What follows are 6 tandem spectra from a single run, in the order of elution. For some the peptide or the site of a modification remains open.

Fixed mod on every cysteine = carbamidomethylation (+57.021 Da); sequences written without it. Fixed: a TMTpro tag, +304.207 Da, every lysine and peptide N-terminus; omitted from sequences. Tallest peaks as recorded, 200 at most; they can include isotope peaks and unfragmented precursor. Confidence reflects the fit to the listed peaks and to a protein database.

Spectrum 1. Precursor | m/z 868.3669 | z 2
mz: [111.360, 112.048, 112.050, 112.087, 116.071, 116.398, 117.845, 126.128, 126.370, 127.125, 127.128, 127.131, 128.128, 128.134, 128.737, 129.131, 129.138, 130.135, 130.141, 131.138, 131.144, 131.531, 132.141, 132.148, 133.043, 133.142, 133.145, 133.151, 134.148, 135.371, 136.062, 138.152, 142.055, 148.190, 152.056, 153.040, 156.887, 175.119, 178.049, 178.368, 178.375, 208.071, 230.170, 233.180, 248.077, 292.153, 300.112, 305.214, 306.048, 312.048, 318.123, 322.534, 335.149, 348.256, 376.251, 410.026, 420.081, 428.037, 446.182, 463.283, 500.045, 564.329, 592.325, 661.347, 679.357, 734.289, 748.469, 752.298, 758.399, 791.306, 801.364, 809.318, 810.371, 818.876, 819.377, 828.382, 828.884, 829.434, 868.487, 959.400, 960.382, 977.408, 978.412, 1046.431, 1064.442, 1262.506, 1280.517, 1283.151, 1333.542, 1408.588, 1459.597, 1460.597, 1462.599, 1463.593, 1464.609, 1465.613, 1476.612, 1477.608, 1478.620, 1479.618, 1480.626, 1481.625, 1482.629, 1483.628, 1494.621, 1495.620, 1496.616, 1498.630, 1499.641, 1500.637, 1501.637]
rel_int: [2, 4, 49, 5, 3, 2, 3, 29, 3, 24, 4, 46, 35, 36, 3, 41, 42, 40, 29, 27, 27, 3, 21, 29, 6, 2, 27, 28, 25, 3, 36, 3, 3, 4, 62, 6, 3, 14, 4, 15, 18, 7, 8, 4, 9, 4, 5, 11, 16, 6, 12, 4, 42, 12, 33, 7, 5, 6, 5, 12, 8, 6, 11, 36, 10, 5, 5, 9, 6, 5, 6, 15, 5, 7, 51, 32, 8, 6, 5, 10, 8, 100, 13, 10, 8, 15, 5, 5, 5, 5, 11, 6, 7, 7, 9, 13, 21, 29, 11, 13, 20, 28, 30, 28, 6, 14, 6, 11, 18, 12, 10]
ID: ASES[Phospho]PAGGGSSECR
Estimated confidence: high
Matched peaks: y10 at 977.408 | precursor-98^2 at 819.377 | tag reporter at 127.131 | y2 at 335.149 | tag reporter at 129.138 | tag reporter at 129.131 | tag reporter at 130.135 | tag reporter at 128.134 | b4-98 at 661.347 | tag reporter at 128.128 | b1 at 376.251 | tag reporter at 132.148 | tag reporter at 126.128 | tag reporter at 130.141 | tag reporter at 133.151 | tag reporter at 131.138 | tag reporter at 131.144 | tag reporter at 133.145 | tag reporter at 134.148 | tag reporter at 127.125 | tag reporter at 132.141 | y8 at 809.318 | y13-98 at 1262.506 | y1 at 175.119 | y10+i at 978.412 | b2 at 463.283 | y2-17 at 318.123 | a1 at 348.256 | b3 at 592.325 | tag ion at 305.214 | y11-98 at 1046.431 | y10-18 at 959.400 | y7 at 752.298 | y10-17 at 960.382 | a3 at 564.329 | b5-98 at 758.399 | C(cam) immonium at 133.043 | b6-98 at 829.434 | y8-18 at 791.306 | y7-18 at 734.289 | y3-18 at 446.182 | R-17 immonium at 112.087 | tag reporter at 127.128 | tag reporter at 133.142

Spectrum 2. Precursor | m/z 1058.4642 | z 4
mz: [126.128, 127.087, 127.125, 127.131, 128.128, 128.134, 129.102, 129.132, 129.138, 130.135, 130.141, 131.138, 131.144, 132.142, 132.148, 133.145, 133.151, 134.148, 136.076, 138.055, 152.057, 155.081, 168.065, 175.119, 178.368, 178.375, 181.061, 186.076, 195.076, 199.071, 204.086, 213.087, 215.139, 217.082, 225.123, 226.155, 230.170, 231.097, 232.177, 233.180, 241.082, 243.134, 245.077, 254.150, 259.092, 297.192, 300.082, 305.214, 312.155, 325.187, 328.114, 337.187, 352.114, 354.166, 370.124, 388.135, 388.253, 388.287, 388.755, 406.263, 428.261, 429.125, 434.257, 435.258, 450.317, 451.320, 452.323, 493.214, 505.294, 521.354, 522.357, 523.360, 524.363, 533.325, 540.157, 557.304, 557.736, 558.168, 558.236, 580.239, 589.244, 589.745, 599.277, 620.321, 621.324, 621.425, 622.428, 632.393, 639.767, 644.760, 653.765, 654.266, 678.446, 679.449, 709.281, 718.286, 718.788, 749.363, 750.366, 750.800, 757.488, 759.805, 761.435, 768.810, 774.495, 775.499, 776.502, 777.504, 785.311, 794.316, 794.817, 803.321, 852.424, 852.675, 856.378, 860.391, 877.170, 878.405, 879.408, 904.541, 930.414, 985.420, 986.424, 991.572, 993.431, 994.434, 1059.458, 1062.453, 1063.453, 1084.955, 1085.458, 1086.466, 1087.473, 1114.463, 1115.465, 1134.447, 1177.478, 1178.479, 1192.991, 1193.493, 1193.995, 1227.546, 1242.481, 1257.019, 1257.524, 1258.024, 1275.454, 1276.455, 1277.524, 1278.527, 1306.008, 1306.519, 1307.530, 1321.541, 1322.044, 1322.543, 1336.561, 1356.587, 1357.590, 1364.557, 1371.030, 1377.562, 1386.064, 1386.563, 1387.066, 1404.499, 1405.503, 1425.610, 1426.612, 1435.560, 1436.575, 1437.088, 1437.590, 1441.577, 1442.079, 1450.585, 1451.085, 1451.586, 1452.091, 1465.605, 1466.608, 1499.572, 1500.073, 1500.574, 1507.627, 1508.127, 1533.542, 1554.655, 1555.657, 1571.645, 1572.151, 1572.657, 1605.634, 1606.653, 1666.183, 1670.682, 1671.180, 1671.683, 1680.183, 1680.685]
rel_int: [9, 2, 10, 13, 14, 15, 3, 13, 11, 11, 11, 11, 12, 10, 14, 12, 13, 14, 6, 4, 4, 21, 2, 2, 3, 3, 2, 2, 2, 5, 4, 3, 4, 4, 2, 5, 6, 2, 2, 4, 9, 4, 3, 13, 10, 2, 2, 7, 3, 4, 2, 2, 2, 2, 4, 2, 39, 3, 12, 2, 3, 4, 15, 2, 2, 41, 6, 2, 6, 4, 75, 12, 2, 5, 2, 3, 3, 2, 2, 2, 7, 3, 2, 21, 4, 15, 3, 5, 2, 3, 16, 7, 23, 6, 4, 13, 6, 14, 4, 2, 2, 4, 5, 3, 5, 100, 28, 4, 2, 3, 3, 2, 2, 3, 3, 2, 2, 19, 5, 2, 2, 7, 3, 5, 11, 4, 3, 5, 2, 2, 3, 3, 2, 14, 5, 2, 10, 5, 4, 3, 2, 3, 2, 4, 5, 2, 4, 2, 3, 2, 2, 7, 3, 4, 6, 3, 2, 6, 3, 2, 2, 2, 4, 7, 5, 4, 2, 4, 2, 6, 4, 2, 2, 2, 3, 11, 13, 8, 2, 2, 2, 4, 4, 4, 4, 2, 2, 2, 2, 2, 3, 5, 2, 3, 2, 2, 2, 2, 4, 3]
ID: EADEEDS[Phospho]DEETSYPERSEQEEELESEPGVAK
Estimated confidence: high
Matched peaks: y5 at 775.499 | y2 at 522.357 | y1 at 451.320 | y5^2 at 388.253 | y5+i at 776.502 | y4 at 678.446 | b3 at 620.321 | int. PG at 155.081 | b5 at 878.405 | b1 at 434.257 | tag reporter at 128.134 | y3 at 621.425 | b4 at 749.363 | tag reporter at 134.148 | tag reporter at 132.148 | tag reporter at 128.128 | tag reporter at 127.131 | tag reporter at 129.132 | b22-98^2+i at 1451.085 | tag reporter at 133.151 | int. PGV at 254.150 | tag reporter at 133.145 | y2+i at 523.360 | tag reporter at 131.144 | y5^2+i at 388.755 | tag reporter at 130.141 | b22-98^2 at 1450.585 | tag reporter at 130.135 | tag reporter at 131.138 | tag reporter at 129.138 | b6 at 993.431 | tag reporter at 132.142 | int. EE at 259.092 | tag reporter at 127.125 | tag reporter at 126.128 | int. EE-18 at 241.082 | b22-98^2+2i at 1451.586 | b21-98^2+i at 1386.563 | tag ion at 305.214 | b9-98 at 1306.519 | b2 at 505.294 | b20-98^2+i at 1322.044 | b10-98 at 1435.560 | y1+i at 452.323 | y4+i at 679.449 | Y immonium at 136.076 | b19-98^2+i at 1257.524 | y7 at 991.572 | int. SE-18 at 199.071 | b5+i at 879.408 | b21-98^2+2i at 1387.066 | b24-98^2+2i at 1572.657 | b7-98 at 1062.453 | b20-98^2 at 1321.541 | b19-98^2 at 1257.019 | int. EL at 243.134 | int. EL-28 at 215.139 | int. EEE-18 at 370.124 | b8 at 1275.454 | b4+i at 750.366 | b21-98^2 at 1386.064 | b10-98+i at 1436.575 | b22^2 at 1499.572 | b6+i at 994.434 | int. SE at 217.082 | int. PGVA at 325.187 | b9 at 1404.499 | b18-98^2 at 1192.991 | b3+i at 621.324 | b22^2+i at 1500.073 | b22^2+2i at 1500.574 | y5+2i at 777.504 | b18-98^2+i at 1193.493 | b20-98^2+2i at 1322.543 | b24-98^2+i at 1572.151 | b16-98^2+i at 1085.458 | b9-98+i at 1307.530 | int. DE at 245.077 | y3+i at 622.428 | int. ET-18 at 213.087 | int. EL-18 at 225.123 | b18-98^2+2i at 1193.995 | int. ET at 231.097 | b19-98^2+2i at 1258.024 | y6 at 904.541 | b10-98+2i at 1437.590 | b16-98^2 at 1084.955 | b8+i at 1276.455 | int. PG-28 at 127.087 | b10 at 1533.542 | b1+i at 435.258 | int. EEE at 388.135 | b22-98^2+3i at 1452.091 | b19^2 at 1306.008 | b7-98+i at 1063.453 | b5-18 at 860.391 | a1 at 406.263 | int. PERSE at 599.277 | b9+i at 1405.503 | b24-98^2 at 1571.645 | y2+2i at 524.363

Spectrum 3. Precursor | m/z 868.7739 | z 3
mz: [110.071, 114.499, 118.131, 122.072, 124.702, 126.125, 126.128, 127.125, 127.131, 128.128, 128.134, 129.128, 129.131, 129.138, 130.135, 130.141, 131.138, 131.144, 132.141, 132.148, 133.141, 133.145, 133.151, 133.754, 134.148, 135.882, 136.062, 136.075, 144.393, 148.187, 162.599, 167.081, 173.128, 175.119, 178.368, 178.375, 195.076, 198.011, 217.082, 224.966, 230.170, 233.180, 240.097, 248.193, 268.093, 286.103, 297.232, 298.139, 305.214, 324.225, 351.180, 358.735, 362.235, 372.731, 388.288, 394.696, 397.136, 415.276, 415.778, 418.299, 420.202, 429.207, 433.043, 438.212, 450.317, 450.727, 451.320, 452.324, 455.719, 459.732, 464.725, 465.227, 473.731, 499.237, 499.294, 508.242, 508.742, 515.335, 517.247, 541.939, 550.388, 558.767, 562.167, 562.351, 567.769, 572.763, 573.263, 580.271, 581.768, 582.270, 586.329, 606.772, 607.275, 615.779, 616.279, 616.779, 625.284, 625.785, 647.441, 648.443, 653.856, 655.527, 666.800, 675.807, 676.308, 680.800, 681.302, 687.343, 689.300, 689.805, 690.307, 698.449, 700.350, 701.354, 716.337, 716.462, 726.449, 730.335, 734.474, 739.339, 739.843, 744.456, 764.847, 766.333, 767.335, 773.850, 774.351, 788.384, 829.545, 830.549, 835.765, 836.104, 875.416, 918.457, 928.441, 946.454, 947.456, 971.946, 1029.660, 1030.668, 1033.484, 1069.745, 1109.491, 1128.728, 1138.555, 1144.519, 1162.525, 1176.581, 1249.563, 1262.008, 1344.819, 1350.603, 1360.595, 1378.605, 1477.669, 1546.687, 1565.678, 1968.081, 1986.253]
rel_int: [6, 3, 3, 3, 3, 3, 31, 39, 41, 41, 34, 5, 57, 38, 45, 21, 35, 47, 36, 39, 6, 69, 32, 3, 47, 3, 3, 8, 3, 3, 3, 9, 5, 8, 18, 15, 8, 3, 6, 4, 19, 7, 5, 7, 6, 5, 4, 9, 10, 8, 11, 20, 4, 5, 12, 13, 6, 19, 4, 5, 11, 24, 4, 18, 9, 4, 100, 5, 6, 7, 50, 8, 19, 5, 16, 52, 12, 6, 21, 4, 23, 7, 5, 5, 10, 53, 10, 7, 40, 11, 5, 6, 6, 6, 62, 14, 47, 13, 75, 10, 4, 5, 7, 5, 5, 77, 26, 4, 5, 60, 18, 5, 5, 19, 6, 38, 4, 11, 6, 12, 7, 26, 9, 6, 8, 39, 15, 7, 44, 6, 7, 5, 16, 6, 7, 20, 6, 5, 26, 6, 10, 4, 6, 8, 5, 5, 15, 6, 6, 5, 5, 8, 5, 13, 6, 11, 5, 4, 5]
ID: GHSDSSASESEVSLLS[Phospho]PVK
Estimated confidence: high
Matched peaks: y1 at 451.320 | b11-18^2 at 680.800 | y3 at 647.441 | tag reporter at 133.145 | b10-18^2 at 616.279 | b11^2 at 689.805 | tag reporter at 129.131 | b9-18^2 at 572.763 | b8-18^2 at 508.242 | b7-18^2 at 464.725 | b10^2 at 625.284 | tag reporter at 134.148 | tag reporter at 131.144 | tag reporter at 130.135 | y5-98 at 829.545 | tag reporter at 127.131 | tag reporter at 128.128 | b9^2 at 581.768 | tag reporter at 132.148 | tag reporter at 127.125 | b13-18^2 at 773.850 | y4-98 at 716.462 | tag reporter at 129.138 | tag reporter at 132.141 | tag reporter at 131.138 | tag reporter at 128.134 | tag reporter at 133.151 | tag reporter at 126.128 | b11-18^2+i at 681.302 | y7-98 at 1029.660 | b6-18^2 at 429.207 | y2 at 550.388 | tag reporter at 130.141 | b8^2 at 517.247 | y4-98^2 at 358.735 | b7 at 946.454 | b7^2 at 473.731 | b4 at 701.354 | y5-98^2 at 415.276 | b11^2+i at 690.307 | b6^2 at 438.212 | b6 at 875.416 | b2 at 499.294 | b9 at 1162.525 | b13-18^2+i at 774.351 | b10-18^2+i at 616.779 | b11 at 1378.605 | b5^2 at 394.696 | b10^2+i at 625.785 | b8-18^2+i at 508.742 | b12^2 at 739.339 | b4^2 at 351.180 | b9^2+i at 582.270 | b13-18 at 1546.687 | b12-18^2 at 730.335 | b9-18^2+i at 573.263 | tag ion at 305.214 | b8 at 1033.484 | y3+i at 648.443 | b7-18^2+i at 465.227 | y3^2 at 324.225 | a11 at 1350.603 | y8-98 at 1128.728 | b7-18 at 928.441 | b5 at 788.384 | b12^2+i at 739.843 | b10 at 1249.563 | tag reporter at 133.141 | y7-98^2 at 515.335 | int. SE at 217.082 | y5-98+i at 830.549 | a7 at 918.457 | y7-98+i at 1030.668 | b12 at 1477.669 | H immonium at 110.071 | b7+i at 947.456 | b3 at 586.329 | b11-18 at 1360.595 | y1+i at 452.324 | tag reporter at 129.128 | b9-18 at 1144.519 | y5-98^2+i at 415.778 | b1 at 362.235 | tag reporter at 126.125

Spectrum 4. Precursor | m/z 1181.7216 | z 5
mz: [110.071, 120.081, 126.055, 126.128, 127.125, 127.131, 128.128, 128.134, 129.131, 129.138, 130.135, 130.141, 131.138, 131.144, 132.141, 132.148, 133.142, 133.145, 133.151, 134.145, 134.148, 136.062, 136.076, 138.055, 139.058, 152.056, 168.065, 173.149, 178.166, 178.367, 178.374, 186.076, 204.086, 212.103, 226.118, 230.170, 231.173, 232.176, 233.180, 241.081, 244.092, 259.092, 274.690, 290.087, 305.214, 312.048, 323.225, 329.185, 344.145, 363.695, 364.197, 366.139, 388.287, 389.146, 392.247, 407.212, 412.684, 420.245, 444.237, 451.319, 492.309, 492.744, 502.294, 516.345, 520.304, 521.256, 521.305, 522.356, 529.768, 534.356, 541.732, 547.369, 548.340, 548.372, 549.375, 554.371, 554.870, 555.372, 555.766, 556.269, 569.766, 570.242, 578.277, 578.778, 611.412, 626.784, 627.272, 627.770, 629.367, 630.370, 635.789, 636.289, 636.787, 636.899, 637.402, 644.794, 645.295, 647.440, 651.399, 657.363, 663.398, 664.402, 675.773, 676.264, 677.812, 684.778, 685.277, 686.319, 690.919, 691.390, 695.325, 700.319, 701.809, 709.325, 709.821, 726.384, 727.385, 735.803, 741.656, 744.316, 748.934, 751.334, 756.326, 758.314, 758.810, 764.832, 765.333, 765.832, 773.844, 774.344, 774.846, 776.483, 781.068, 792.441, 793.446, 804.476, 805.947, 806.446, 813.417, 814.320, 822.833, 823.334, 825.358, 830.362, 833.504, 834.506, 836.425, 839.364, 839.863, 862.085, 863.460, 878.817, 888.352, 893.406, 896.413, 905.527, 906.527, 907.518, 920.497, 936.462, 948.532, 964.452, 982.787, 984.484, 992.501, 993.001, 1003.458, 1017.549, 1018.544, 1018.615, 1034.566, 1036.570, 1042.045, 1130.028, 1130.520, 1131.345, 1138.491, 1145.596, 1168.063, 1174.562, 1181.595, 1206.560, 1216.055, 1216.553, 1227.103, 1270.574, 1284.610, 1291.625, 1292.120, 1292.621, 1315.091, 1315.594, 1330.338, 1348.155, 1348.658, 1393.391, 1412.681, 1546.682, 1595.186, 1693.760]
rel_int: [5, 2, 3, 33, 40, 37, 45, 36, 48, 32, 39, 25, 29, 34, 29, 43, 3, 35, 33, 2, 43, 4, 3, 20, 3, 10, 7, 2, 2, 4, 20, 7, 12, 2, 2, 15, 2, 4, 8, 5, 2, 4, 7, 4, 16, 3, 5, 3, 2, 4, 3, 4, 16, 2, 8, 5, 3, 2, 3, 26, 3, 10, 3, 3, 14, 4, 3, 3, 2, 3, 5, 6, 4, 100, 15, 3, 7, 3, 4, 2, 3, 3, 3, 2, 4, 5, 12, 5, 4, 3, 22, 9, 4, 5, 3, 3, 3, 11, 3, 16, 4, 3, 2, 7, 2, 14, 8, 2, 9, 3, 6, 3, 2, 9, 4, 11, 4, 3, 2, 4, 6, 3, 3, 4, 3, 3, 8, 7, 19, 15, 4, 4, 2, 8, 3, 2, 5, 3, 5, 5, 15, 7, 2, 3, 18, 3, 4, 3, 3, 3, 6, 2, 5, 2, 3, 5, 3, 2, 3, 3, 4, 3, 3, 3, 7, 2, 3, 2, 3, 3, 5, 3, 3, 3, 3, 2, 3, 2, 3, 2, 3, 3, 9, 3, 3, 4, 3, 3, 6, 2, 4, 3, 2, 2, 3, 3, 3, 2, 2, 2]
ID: SQHS[Phospho]SGNGNDFEMITKEELEQQT[Phospho]DGDCDEEDDDKDGEVPK
Estimated confidence: fairly high
Close rivals: SQHSS[Phospho]GNGNDFEMITKEELEQQT[Phospho]DGDCDEEDDDKDGEVPK, very low
Matched peaks for the leading candidate: y2 at 548.372 | tag reporter at 129.131 | tag reporter at 128.128 | tag reporter at 132.148 | tag reporter at 134.148 | tag reporter at 127.125 | tag reporter at 130.135 | tag reporter at 127.131 | tag reporter at 128.134 | tag reporter at 133.145 | tag reporter at 131.144 | tag reporter at 126.128 | tag reporter at 133.151 | tag reporter at 129.138 | tag reporter at 132.141 | tag reporter at 131.138 | y1 at 451.319 | tag reporter at 130.141 | b10-98^2 at 635.789 | b12-98^2 at 773.844 | y5 at 833.504 | tag ion at 305.214 | b3 at 657.363 | b12-98^2+i at 774.344 | y2+i at 549.375 | b12^2 at 822.833 | b10^2 at 684.778 | b2 at 520.304 | b4-98 at 726.384 | y3 at 647.440 | b7-98^2 at 492.744 | b10-98^2+i at 636.289 | y16^2 at 1216.055 | y7^2 at 690.919 | b11-98^2 at 709.325 | b1 at 392.247 | b10^2+i at 685.277 | int. TKEE at 792.441 | y2^2 at 274.690 | b12^2+i at 823.334 | b10-17^2 at 676.264 | y12^2 at 992.501 | b18-98^2+i at 1292.120 | y10^2 at 863.460 | b5-98^2 at 407.212 | b12-17^2 at 814.320 | b13^2 at 888.352 | b5-98 at 813.417 | y9^2 at 805.947 | H immonium at 110.071 | b7^2 at 541.732 | int. EE-18 at 241.081 | b8-98^2 at 521.256 | a3 at 629.367 | b4-98^2 at 363.695 | b4-98+i at 727.385 | int. EE at 259.092 | b10-98 at 1270.574 | b10-98^2+2i at 636.787 | y18-98^2 at 1315.091 | b12-98^2+2i at 774.846 | b11^2 at 758.314 | b11-98^2+i at 709.821 | y6 at 948.532 | y4 at 776.483 | int. TKE at 663.398 | y14^2 at 1130.028 | b18-98^2 at 1291.625 | int. KEE at 691.390 | y5+i at 834.506 | a2 at 492.309 | b7-98 at 984.484 | b11^2+i at 758.810 | b20-98^2 at 1412.681 | b3^2 at 329.185 | b2-18 at 502.294 | int. TKEE+i at 793.446 | b13-98^2 at 839.364 | y18-98^2+i at 1315.594 | b8^2 at 570.242 | b2+i at 521.305 | b4^2 at 412.684 | y16^2+i at 1216.553 | b13-98^2+i at 839.863 | int. TKE+i at 664.402 | tag reporter at 133.142 | b4-98^2+i at 364.197 | int. TK-18 at 516.345 | y9^2+i at 806.446 | b19-98^2+i at 1348.658 | a3+i at 630.370 | b17-98^2 at 1227.103 | b9-98^2 at 578.277 | int. TK at 534.356 | int. KEEL at 804.476 | F immonium at 120.081 | b10-18^2 at 675.773 | b12-98 at 1546.682 | b9-98^2+i at 578.778 | tag reporter at 134.145 | b18-98^2+2i at 1292.621 | y12^2+i at 993.001 | b19-98^2 at 1348.155

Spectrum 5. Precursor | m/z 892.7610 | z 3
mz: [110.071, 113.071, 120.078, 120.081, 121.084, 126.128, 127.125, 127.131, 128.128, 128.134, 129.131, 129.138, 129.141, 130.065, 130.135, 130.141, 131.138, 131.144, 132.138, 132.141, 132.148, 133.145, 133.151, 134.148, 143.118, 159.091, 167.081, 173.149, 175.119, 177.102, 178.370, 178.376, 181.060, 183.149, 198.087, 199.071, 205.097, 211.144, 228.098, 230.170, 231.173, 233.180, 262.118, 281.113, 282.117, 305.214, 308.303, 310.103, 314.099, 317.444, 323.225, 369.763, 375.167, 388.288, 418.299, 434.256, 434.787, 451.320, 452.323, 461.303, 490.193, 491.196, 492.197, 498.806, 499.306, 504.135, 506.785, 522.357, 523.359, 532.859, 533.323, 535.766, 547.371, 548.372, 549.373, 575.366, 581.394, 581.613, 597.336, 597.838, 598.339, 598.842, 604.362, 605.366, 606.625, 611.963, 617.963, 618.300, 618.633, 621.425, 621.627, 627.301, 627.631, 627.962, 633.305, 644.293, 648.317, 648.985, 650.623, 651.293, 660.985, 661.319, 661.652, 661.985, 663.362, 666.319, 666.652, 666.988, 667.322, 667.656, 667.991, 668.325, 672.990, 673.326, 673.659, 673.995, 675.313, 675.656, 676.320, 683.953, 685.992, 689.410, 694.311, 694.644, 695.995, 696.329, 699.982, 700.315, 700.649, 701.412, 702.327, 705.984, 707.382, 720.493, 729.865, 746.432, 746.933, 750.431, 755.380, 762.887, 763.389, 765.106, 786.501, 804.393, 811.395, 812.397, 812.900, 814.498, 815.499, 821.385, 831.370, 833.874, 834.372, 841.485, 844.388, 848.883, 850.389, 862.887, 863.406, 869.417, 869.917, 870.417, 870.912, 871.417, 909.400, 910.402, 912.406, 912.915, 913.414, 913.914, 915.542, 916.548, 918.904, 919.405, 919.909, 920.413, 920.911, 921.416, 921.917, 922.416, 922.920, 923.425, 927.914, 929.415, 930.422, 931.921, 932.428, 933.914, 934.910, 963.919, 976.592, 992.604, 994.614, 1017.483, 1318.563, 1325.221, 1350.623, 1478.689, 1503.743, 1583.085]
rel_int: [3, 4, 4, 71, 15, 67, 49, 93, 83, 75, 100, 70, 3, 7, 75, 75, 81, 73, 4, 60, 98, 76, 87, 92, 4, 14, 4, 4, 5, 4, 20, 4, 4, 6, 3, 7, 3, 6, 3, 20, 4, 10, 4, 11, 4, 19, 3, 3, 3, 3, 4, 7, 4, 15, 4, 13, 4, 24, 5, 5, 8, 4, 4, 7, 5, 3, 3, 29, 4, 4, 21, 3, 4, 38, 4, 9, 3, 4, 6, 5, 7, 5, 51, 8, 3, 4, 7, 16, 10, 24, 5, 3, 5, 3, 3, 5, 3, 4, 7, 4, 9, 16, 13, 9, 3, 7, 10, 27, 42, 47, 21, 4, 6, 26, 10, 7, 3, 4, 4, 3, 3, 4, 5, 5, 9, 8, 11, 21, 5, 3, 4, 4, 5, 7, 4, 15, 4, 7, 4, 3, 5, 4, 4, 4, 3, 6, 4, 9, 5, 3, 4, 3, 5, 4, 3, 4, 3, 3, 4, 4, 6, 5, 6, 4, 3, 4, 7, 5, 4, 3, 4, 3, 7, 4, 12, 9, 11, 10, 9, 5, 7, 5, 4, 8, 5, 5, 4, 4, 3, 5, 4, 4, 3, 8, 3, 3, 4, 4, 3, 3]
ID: EVAPLTNFS[Phospho]DS[Phospho]DDTVVAK
Estimated confidence: low
Close rivals: EVAPLT[Phospho]NFS[Phospho]DSDDTVVAK, very low; EVAPLTNFSDS[Phospho]DDT[Phospho]VVAK, very low; EVAPLT[Phospho]NFSDS[Phospho]DDTVVAK, very low
Matched peaks for the leading candidate: tag reporter at 129.131 | tag reporter at 132.148 | tag reporter at 127.131 | tag reporter at 134.148 | tag reporter at 133.151 | tag reporter at 128.128 | tag reporter at 131.138 | tag reporter at 133.145 | tag reporter at 130.135 | tag reporter at 130.141 | tag reporter at 128.134 | tag reporter at 131.144 | F immonium at 120.081 | tag reporter at 129.138 | tag reporter at 126.128 | tag reporter at 132.141 | b3 at 604.362 | tag reporter at 127.125 | y2 at 522.357 | y3 at 621.425 | y1 at 451.320 | b2 at 533.323 | tag ion at 305.214 | F immonium+i at 121.084 | b1 at 434.256 | b5 at 814.498 | b3+i at 605.366 | y4 at 720.493 | b5+i at 815.499 | y1+i at 452.323 | y2+i at 523.359 | a5 at 786.501 | b6 at 915.542 | tag reporter at 132.138 | tag reporter at 129.141 | b6+i at 916.548 | b4 at 701.412

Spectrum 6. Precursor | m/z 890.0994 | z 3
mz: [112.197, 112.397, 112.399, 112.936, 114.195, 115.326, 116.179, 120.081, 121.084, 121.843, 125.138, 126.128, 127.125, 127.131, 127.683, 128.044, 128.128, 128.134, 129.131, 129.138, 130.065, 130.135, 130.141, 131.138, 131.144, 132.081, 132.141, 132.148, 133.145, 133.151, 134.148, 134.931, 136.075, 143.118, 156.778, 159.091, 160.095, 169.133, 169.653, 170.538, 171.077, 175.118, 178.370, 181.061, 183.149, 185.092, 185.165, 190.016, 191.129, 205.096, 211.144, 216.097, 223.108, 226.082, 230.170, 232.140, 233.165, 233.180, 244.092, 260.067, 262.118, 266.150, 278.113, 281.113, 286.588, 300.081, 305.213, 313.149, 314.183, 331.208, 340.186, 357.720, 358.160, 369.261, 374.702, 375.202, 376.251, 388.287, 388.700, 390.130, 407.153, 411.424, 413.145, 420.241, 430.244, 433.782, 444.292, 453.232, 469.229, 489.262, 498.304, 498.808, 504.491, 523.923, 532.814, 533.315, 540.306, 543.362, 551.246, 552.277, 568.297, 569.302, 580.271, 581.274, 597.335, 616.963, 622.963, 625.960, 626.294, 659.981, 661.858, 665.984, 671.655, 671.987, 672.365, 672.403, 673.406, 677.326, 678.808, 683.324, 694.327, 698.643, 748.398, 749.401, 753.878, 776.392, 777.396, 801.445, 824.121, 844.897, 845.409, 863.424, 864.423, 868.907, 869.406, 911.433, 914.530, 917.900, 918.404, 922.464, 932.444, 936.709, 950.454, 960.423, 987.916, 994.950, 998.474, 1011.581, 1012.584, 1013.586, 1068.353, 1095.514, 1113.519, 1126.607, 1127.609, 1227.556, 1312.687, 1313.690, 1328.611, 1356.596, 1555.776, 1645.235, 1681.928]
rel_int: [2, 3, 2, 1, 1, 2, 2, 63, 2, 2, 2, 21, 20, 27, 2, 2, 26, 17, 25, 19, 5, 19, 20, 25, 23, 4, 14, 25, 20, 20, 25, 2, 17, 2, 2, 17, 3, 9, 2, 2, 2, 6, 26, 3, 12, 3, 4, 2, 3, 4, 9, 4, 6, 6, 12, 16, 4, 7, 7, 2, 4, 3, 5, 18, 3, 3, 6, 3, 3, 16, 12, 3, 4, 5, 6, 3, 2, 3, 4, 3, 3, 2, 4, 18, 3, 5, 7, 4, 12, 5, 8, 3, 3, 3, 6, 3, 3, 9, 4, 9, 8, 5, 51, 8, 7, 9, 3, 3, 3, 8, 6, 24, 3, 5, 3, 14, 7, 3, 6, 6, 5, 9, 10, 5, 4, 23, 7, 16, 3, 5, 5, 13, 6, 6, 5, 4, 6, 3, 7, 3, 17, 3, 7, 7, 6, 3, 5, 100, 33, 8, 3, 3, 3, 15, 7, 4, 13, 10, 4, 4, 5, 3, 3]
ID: DCPVSSYNEWDPLEEVIVGR
Estimated confidence: high
Matched peaks: y9 at 1011.581 | b2 at 580.271 | y9+i at 1012.584 | tag reporter at 127.131 | tag reporter at 128.128 | tag reporter at 129.131 | tag reporter at 131.138 | tag reporter at 134.148 | tag reporter at 132.148 | b4 at 776.392 | tag reporter at 131.144 | tag reporter at 126.128 | tag reporter at 127.125 | tag reporter at 133.145 | tag reporter at 130.141 | tag reporter at 133.151 | tag reporter at 129.138 | tag reporter at 130.135 | b1 at 420.241 | W immonium at 159.091 | b6-18 at 932.444 | tag reporter at 128.134 | Y immonium at 136.075 | y7 at 801.445 | y2 at 232.140 | y3 at 331.208 | y10 at 1126.607 | y6 at 672.403 | tag reporter at 132.141 | b5 at 863.424 | y11 at 1312.687 | int. PL-28 at 183.149 | int. PLE at 340.186 | int. PLEE at 469.229 | a4 at 748.398 | y11+i at 1313.690 | y5 at 543.362 | a2 at 552.277 | int. PL at 211.144 | int. PLEEV at 568.297 | b2+i at 581.274 | y9+2i at 1013.586 | b6 at 950.454 | y10+i at 1127.609 | int. NE at 244.092 | y6+i at 673.406 | y4 at 444.292 | b4+i at 777.396 | y8 at 914.530 | int. NE-18 at 226.082 | y1 at 175.118 | b5+i at 864.423 | tag ion at 305.213 | a4+i at 749.401 | y13 at 1555.776 | int. YN at 278.113 | b5-18 at 845.409 | int. PLEEV+i at 569.302 | b9 at 1356.596 | int. EEV at 358.160 | b8 at 1227.556 | int. NE-28 at 216.097 | a9 at 1328.611 | b3 at 677.326 | a6 at 922.464 | int. YNE at 407.153 | b7 at 1113.519 | y3-17 at 314.183 | W immonium+i at 160.095 | b7-18 at 1095.514

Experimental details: The sample comes from Mus musculus. Experimental condition: material: pancreas tissue; extract: phosphopeptide enrichment (Fe-NTA). Digestion: trypsin. Instrument: Orbitrap Fusion Lumos (fragmentation by HCD).